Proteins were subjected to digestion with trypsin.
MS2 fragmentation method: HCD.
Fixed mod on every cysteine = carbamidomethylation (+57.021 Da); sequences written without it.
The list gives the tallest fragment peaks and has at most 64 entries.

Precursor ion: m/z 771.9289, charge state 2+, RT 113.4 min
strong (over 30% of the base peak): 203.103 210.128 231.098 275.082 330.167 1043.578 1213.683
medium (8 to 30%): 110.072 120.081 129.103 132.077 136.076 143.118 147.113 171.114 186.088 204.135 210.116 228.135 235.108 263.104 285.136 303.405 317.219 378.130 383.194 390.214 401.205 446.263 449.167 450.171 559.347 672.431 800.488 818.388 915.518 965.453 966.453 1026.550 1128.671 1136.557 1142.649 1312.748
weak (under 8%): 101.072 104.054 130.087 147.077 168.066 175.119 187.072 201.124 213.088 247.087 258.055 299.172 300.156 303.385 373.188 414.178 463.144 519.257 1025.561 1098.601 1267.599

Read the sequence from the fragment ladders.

For precursor m/z 771.9289 and charge 2+: neutral mass 1541.843 Da.

The y ladder begins at 19.018 (water plus a proton) and is read from the C-terminus:
y1 147.113: +128.095 = K
y3 317.219: +170.106 = tentatively A + V, or G + L/I, order unknown
y4 446.263: +129.044 = E
y5 559.347: +113.084 = L/I
y6 672.431: +113.084 = L/I
y7 800.488: +128.057 = Q
y8 915.518: +115.030 = D
y9 1043.578: +128.060 = Q
y10 1142.649: +99.071 = V
y11 1213.683: +71.034 = A
y12 1312.748: +99.065 = V
Remaining mass between the last y ion and MH+: 230.10 = tentatively E + T, or M + V, order unknown

b series, N-terminal end first, starting from the mass of a proton (1.007):
b2 231.098: +230.091 = tentatively E + T, or M + V, order unknown
b3 330.167: +99.069 = V
b4 401.205: +71.038 = A

That gives {230.091}VAVQDQLLE{170.106}K; these steps do not settle the rest. Leu and Ile weigh the same, so both are written L.

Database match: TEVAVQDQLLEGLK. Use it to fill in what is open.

230.091 = TE (calculated 230.090)
170.106 = GL (calculated 170.106)
Its calculated mass is 1541.830 Da, and the precursor gives 1541.843.

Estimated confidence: 99%
What each peak is: 147.11 -> y1; 317.22 -> y3; 446.26 -> y4; 559.35 -> y5; 672.43 -> y6; 800.49 -> y7; 915.52 -> y8; 1043.58 -> y9; 1142.65 -> y10; 1213.68 -> y11; 1312.75 -> y12; 231.10 -> b2; 330.17 -> b3; 401.21 -> b4; 129.10 -> y1-H2O; 130.09 -> y1-NH3; 1025.56 -> y9-H2O; 1026.55 -> y9-NH3; 213.09 -> b2-H2O; 383.19 -> b4-H2O; 203.10 -> a2; 143.12 -> int(VA-CO); 171.11 -> int(VA); 187.07 -> int(EG); 228.14 -> int(VQ); 299.17 -> int(AVQ); 300.16 -> int(EVA); 101.07 -> immonium Q